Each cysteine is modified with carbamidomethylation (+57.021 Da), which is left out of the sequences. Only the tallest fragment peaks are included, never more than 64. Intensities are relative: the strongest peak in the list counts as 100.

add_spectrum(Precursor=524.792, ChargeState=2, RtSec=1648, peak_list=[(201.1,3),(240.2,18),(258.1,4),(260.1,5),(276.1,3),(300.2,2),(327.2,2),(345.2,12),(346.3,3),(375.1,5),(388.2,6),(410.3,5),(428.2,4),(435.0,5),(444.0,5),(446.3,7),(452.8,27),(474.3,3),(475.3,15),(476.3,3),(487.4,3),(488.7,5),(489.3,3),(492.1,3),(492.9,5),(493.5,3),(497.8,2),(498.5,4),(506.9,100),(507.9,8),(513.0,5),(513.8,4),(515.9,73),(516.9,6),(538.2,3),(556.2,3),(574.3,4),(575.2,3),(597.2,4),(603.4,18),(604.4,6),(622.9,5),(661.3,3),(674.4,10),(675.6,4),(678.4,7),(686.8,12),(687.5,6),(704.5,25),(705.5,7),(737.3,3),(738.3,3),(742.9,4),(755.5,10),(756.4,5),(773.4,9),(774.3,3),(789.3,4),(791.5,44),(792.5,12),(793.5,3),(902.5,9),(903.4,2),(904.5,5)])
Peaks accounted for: 260.1 -> y2+ +LK, 388.2 -> y4+ +GA, 475.3 -> y5+ +S, 603.4 -> y6+ +Q, 704.5 -> y7+ +T, 791.5 -> y8+ +S, 904.5 -> y9+ +L, 452.8 -> y9++, 258.1 -> b3+ +GSL, 345.2 -> b4+ +S, 446.3 -> b5+ +T, 574.3 -> b6+ +Q, 661.3 -> b7+ +S, 789.3 -> b9+ +GA, 902.5 -> b10+ +L, 773.4 -> y8-H2O+, 240.2 -> b3-H2O+, 327.2 -> b4-H2O+, 428.2 -> b5-H2O+, 556.2 -> b6-H2O+, 515.9 -> precursor-H2O++, 476.3 -> y5+ 13C, 604.4 -> y6+ 13C, 705.5 -> y7+ 13C, 792.5 -> y8+ 13C, 903.4 -> b10+ 13C
Putative peptide: GSLSTQSGALK
Conf.: almost certain
PTMs: none; Theoretical neutral mass: 1047.5560 Da; Backbone bonds with an ion: 8 of 10; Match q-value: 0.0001; Measured neutral mass: 1047.569 Da; Residues whose order the peaks leave open: G1-S2, G8-A9

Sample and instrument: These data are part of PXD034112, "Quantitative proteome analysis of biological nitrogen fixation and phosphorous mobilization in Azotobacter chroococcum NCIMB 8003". Experimental condition: organism: Azotobacter chroococcum; strain: NCIMB 8003; material: cells. The sample was digested using trypsin. Spectra from Orbitrap Fusion, fragmentation method CID. Expect fragment mass errors of up to 0.5 m/z.